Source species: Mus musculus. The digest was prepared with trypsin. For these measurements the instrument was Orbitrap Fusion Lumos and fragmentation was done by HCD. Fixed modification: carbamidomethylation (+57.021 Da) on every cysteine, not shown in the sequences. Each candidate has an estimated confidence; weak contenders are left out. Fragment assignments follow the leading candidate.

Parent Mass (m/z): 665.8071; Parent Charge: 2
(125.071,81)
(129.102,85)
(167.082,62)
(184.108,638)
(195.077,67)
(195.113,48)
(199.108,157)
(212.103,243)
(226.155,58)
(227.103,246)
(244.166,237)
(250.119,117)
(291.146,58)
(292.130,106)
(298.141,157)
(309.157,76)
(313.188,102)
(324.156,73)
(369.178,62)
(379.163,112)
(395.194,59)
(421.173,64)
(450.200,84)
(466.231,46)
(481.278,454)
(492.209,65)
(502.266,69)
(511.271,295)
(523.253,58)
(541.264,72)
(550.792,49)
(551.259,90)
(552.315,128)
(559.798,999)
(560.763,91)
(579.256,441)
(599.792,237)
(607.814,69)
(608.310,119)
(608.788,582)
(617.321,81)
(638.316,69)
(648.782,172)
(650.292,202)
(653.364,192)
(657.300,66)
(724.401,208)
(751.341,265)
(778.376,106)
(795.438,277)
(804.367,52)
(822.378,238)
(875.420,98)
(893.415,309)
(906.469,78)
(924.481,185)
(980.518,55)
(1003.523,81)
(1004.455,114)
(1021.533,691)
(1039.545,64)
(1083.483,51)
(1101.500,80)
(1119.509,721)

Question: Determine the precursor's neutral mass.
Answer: In daltons, 1329.600, from (m/z − 1.00728) × 2.

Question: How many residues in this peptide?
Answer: Number of residues: 13.

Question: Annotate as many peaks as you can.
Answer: y12-H3PO4²⁺ 559.798 | y11 1119.509 | y11-H3PO4 1021.533 | a2 184.108 | y12²⁺ 608.788 | y5-H3PO4 481.278 | y5 579.256 | y9 893.415 | y11-H3PO4²⁺ 511.271 | y9-H3PO4 795.438 | y7 751.341 | internal-PE 227.103 | b2 212.103 | y8 822.378 | y2 244.166 | y8-H3PO4 724.401 | y6 650.292 | y7-H3PO4 653.364 | y10-H3PO4 924.481 | internal-PEA 298.141 | internal-PE-CO 199.108 | y6-H3PO4 552.315 | y10-H2O 1004.455 | b3-NH3 292.130 | y3-H3PO4 313.188 | y11-H2O²⁺ 551.259 | y1-H2O 129.102 | y11-H2O 1101.500 | b3 309.157 | internal-PPE 324.156 | internal-PEAATA 541.264 | b2-NH3 195.077 | p-NH3²⁺ 657.300 | b5-NH3 492.209 | b4-NH3 421.173 | internal-PEAA 369.178 | internal-PPEA 395.194 | b3-H2O 291.146 | y2-H2O 226.155 | y8-H2O 804.367 | internal-PP 195.113 | internal-PPEAA 466.231

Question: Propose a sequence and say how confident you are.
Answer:
- NPPEAATAPAS[+79.9663]PK (very high)

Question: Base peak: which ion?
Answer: m/z 559.798 is y12-H3PO4²⁺: the last 12 residues (PPEAATAPASPK), charge 2+ after loss of phosphoric acid.

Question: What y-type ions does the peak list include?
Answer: y2, y5, y6, y7, y8, y9, y11 and y12.